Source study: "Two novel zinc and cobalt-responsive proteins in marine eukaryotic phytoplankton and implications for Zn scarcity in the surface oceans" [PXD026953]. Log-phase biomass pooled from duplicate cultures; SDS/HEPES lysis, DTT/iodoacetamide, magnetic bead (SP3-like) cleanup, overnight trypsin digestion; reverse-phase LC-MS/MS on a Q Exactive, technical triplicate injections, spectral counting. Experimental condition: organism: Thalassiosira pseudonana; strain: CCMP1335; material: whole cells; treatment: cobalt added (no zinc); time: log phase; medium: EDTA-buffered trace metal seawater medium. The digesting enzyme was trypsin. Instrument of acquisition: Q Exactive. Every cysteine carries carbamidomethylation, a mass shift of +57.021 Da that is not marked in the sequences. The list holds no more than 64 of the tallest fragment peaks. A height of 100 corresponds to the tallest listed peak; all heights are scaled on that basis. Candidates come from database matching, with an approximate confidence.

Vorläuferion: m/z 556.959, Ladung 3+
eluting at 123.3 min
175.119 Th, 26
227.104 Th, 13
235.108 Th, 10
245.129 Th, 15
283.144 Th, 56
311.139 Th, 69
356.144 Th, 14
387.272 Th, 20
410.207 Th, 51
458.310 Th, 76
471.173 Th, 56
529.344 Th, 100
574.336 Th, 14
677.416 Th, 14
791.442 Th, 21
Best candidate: YFVLPEEDFAALVR, probability 99%
Chemical formula: C80H117N17O22
Calculated monoisotopic mass: 1667.8559 Da
Matched intensity: 91%
Bonds covered: 7 of 13
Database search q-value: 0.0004
Observed mass: 1667.855 Da
Order not fixed by the main ion series: Y1-F2, L4-E7, D8-F9, L12-V13
Assignments: 175.119 [y1]; 227.104 [internal PE]; 283.144 [a2]; 311.139 [b2]; 356.144 [internal PEE]; 387.272 [y3]; 410.207 [b3]; 458.310 [y4]; 471.173 [internal PEED]; 529.344 [y5]; 791.442 [y7]